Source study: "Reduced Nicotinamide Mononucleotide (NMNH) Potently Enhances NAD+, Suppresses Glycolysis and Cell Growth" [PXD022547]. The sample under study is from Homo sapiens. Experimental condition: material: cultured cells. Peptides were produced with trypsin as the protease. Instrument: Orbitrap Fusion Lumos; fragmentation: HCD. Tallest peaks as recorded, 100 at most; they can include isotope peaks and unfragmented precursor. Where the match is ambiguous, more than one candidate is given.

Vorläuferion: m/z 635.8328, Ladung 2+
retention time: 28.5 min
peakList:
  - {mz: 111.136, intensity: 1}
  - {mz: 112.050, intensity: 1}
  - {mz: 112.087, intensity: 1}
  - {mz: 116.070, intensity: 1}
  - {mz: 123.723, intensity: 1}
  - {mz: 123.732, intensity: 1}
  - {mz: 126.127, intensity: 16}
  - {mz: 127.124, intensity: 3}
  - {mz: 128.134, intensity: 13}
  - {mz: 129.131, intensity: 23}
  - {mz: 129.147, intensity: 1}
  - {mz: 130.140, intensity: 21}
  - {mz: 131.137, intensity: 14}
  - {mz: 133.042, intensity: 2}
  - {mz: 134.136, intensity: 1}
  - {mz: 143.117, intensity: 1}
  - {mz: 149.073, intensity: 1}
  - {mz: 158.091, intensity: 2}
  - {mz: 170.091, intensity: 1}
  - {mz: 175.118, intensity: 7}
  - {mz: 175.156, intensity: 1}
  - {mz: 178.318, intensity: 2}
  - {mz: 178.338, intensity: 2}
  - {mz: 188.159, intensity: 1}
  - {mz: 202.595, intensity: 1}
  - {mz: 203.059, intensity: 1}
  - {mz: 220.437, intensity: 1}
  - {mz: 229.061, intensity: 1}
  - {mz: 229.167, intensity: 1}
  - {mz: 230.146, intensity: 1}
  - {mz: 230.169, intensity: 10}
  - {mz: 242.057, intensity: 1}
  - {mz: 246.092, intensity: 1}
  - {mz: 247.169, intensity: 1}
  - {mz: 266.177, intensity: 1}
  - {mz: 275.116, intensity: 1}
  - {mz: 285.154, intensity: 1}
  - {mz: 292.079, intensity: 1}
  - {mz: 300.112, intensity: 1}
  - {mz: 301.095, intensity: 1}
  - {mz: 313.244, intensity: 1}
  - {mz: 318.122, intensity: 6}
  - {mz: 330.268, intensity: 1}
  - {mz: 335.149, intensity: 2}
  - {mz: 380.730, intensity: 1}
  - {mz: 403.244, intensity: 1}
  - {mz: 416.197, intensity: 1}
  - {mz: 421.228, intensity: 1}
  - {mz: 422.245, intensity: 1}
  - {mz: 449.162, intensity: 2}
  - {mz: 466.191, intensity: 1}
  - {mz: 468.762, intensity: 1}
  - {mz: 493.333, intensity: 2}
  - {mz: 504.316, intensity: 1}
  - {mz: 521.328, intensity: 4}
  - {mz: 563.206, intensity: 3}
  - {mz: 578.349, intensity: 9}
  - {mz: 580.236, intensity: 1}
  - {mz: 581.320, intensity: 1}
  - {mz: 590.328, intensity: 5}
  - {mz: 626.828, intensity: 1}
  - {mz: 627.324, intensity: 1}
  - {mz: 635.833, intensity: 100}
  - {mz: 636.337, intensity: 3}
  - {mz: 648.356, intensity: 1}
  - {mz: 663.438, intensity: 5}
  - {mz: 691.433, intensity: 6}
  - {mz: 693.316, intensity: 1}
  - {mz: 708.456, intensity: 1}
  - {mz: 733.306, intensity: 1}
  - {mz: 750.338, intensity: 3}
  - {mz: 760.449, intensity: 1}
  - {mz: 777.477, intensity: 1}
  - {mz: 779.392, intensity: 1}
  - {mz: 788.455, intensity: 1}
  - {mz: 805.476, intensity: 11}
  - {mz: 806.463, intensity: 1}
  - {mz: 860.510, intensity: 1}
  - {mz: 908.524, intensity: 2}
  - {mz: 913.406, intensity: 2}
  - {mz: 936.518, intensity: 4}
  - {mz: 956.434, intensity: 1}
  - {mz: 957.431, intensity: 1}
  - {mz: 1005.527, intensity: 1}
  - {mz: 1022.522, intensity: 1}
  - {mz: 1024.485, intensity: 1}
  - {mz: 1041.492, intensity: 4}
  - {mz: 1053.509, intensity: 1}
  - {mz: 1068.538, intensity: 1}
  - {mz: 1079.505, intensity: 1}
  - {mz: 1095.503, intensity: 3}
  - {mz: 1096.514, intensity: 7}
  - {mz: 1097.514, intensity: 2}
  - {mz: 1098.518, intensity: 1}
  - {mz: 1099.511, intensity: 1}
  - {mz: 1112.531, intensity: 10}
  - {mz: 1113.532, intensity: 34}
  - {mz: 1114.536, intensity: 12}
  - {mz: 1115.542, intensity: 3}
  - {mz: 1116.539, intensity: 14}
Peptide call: K[TMT6plex]YGLNMC[Carbamidomethyl]R [low]; alternatively [TMT6plex]-KYGLNMC[Carbamidomethyl]R [low]
Source protein: Small ribosomal subunit protein uS14 (RPS29, P62273)
Position in protein: 33-40
Observed mass: 1269.651 Da
Annotation (top candidate):
m/z 635.83: parent(2+)
m/z 129.13: tag reporter
m/z 130.14: tag reporter
m/z 126.13: tag reporter
m/z 131.14: tag reporter
m/z 128.13: tag reporter
m/z 805.48: b(5)
m/z 230.17: whole tag
m/z 578.35: b(3)
m/z 175.12: y(1)
m/z 691.43: b(4)
m/z 318.12: y(2)-NH3
m/z 663.44: a(4)
m/z 936.52: b(6)
m/z 521.33: b(2)
m/z 750.34: y(6)
m/z 127.12: tag reporter
m/z 563.21: y(4)-NH3
m/z 636.34: parent(2+) iso1
m/z 908.52: a(6)
m/z 449.16: y(3)-NH3
m/z 913.41: y(7)
m/z 158.09: y(1)-NH3
m/z 335.15: y(2)
m/z 493.33: a(2)
m/z 133.04: imm C(cam)
m/z 466.19: y(3)
m/z 627.32: parent-NH3(2+)
m/z 777.48: a(5)
m/z 693.32: y(5)
m/z 580.24: y(4)
m/z 626.83: parent-H2O(2+)
m/z 468.76: b(6)(2+)
m/z 330.27: a(1)
m/z 788.46: b(5)-NH3
m/z 403.24: b(5)(2+)
m/z 285.15: int(GLN)
m/z 416.20: int(GLNM)
m/z 733.31: y(6)-NH3
m/z 112.09: imm R-NH3